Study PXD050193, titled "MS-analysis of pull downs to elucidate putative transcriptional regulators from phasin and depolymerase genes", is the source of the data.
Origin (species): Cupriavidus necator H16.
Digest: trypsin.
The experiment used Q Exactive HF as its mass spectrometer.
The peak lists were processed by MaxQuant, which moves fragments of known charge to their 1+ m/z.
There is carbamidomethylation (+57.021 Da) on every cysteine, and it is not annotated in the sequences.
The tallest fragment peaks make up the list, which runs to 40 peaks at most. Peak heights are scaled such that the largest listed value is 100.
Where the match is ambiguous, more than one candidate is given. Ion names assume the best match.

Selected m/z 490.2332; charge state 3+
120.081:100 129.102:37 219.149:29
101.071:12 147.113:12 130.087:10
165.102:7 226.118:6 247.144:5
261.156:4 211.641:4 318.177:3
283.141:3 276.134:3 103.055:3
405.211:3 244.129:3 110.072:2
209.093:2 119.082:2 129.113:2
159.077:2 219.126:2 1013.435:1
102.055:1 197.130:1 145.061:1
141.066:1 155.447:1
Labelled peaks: imm F 120.081, y1-H2O 129.102, a2 219.149, imm Q 101.071, y1 147.113, y1-NH3 130.087, b2 247.144, y2 261.156, y3 318.177, internal-FQ 276.134, y4 405.211, y2-NH3 244.129, imm R 129.113, internal-AS 159.077, imm E 102.055, internal-SG 145.061, internal-AS-H2O 141.066
Leading candidate: VFQGEREM[Oxidation]ASGNK - 90%
Modified residues: oxidation on M8 | Chemical formula: C60H97N19O22S | Calculated mass: 1467.6776 Da | Precursor mass error: +0.1 ppm | Intensity explained: 87% | Bonds covered: 5 of 12 | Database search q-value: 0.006 | Protein match: Chaperone protein DnaK (dnaK, Q0K757) | Residues: 441-453 | Protein's organism: Cupriavidus necator | Order not shown by the fragments: V1-F2, Q3-A9